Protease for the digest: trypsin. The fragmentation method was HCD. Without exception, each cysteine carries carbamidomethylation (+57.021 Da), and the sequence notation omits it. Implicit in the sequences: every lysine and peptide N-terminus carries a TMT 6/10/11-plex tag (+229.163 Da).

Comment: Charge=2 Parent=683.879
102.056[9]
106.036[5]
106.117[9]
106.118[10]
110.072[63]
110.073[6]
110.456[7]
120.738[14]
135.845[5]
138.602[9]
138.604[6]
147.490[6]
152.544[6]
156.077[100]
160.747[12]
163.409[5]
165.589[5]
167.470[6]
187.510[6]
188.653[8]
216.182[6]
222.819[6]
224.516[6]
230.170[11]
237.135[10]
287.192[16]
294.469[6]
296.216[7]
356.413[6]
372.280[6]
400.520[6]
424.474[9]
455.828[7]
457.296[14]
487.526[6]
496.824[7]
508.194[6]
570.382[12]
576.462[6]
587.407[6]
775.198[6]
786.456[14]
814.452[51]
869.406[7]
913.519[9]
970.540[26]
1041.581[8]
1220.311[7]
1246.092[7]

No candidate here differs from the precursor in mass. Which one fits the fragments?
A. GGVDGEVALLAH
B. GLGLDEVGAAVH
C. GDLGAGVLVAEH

Option B, GLGLDEVGAAVH.

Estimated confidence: very high
Annotation:
102.056	immonium E
110.072	immonium H
156.077	y1
230.170	whole tag
237.135	y2-H2O
287.192	b1
372.280	a2
457.296	b3
570.382	b4
786.456	a6
814.452	b6
913.519	b7
970.540	b8
1041.581	b9